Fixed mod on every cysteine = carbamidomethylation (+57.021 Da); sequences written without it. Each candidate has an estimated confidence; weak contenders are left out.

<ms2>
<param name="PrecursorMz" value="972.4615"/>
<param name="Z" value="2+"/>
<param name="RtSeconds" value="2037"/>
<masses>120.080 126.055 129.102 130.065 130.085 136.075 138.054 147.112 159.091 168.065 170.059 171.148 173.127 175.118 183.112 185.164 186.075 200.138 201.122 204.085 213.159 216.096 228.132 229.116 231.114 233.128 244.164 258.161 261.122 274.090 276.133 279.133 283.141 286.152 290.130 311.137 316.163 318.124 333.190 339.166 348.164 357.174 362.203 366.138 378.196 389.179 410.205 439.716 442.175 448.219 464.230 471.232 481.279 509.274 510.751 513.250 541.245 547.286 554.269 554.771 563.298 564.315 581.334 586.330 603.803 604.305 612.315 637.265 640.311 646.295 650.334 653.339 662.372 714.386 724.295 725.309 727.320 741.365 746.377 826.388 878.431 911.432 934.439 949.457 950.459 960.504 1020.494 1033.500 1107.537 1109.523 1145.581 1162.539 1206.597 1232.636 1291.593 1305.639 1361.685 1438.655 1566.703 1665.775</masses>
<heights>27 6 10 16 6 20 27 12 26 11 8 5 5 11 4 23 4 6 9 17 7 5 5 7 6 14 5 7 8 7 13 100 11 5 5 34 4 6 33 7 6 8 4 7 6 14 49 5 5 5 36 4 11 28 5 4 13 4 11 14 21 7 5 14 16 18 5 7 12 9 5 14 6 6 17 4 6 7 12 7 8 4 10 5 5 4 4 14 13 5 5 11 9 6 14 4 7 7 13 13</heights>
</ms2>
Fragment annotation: 279.133 (y2), 378.196 (y3), 637.265 (b6), 724.295 (b7), 934.439 (b9), 1033.500 (b10), 1162.539 (b11), 1291.593 (b12), 646.295 (b12^2), 1438.655 (b13), 1566.703 (b14), 1665.775 (b15), 261.122 (a3), 120.080 (immonium F), 136.075 (immonium Y)
Proposed sequence: SSNNPHSPIVEEFQVPY, probability 0.99
Modified residues: none | Chemical formula: C87H126N22O29 | Theoretical neutral mass: 1942.9061 Da | Precursor mass error: +1.2 ppm | Explained intensity: 24% | Cleavages seen: 9 of 16 | Taxon: Homo sapiens | Order not shown by the fragments: S1-H6, P8-I9, P16-Y17

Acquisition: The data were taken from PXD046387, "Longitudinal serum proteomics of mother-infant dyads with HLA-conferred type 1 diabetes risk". Sample organism: Homo sapiens. Recorded for this sample: material: cord blood serum; clinical group: HLA-conferred type 1 diabetes risk; time: birth. The peptides come from proteins digested with trypsin. Acquisition details: instrument Q Exactive HF, fragmentation HCD.